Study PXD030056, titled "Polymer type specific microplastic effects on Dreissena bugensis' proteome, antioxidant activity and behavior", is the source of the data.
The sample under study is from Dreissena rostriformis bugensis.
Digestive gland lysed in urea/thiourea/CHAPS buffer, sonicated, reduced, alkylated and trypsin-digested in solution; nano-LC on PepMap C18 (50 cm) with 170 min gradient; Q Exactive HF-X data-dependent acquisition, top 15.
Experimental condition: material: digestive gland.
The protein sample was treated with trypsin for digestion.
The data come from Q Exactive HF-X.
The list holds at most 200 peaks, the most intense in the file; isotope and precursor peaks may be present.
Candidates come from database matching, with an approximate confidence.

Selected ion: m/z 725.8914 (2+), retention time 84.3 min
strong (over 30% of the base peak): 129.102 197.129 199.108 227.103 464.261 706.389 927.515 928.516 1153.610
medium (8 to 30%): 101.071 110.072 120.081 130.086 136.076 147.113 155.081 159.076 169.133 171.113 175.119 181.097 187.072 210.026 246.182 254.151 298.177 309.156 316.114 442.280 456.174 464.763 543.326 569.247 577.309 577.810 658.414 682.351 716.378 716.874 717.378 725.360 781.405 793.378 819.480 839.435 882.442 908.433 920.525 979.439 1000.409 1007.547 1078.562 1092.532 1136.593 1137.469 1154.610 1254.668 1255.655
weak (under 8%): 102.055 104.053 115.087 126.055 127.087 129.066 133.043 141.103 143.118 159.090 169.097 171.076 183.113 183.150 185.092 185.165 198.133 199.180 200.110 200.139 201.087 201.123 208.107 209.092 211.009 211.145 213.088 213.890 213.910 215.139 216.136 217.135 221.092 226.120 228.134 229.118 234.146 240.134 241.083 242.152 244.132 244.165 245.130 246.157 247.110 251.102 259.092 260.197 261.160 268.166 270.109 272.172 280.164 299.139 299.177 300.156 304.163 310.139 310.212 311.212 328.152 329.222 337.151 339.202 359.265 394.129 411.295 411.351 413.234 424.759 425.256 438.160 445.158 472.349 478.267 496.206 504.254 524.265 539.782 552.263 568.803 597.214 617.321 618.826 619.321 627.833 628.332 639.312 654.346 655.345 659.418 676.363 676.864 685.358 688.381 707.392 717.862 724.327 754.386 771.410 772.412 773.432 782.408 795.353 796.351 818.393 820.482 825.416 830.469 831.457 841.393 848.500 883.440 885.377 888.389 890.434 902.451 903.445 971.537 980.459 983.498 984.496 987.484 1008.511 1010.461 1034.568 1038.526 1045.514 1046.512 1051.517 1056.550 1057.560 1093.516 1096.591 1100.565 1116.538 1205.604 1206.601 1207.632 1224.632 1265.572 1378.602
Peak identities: 147.113 y1, 246.182 y2, 359.265 y3, 472.349 y4, 658.414 y6, 830.469 y8, 927.515 y9, 464.261 y9^2, 1056.550 y10, 1153.610 y11, 577.309 y11^2, 1254.668 y12, 627.833 y12^2, 676.363 y13^2, 197.129 b2, 298.177 b3, 793.378 b8, 979.439 b10, 1092.532 b11, 1205.604 b12, 129.102 y1-H2O, 130.086 y1-NH3, 1136.593 y11-NH3, 618.826 y12-H2O^2, 280.164 b3-H2O, 169.133 a2, 270.109 internal-PGD, 300.156 internal-GEL, 310.139 internal-TPE-H2O, 328.152 internal-TPE, 456.174 internal-PGDGE, 496.206 internal-PEPGD, 102.055 imm(E), 198.133 b2 M+1, 299.177 b3 M+1, 464.763 y9^2 M+1, 577.810 y11^2 M+1, 628.332 y12^2 M+1, 659.418 y6 M+1, 676.864 y13^2 M+1, 928.516 y9 M+1, 1057.560 y10 M+1, 1154.610 y11 M+1, 1206.601 b12 M+1
Top candidate: VPTPEPGDGELLVK
Confidence: very strong
Next best: none
Calculated mass: 1449.7715 Da | Precursor error: -2.2 ppm | Backbone bonds with an ion: 11 of 13 | From protein: 15-oxoprostaglandin 13-reductase (DPMN_053665, A0A9D4HP17)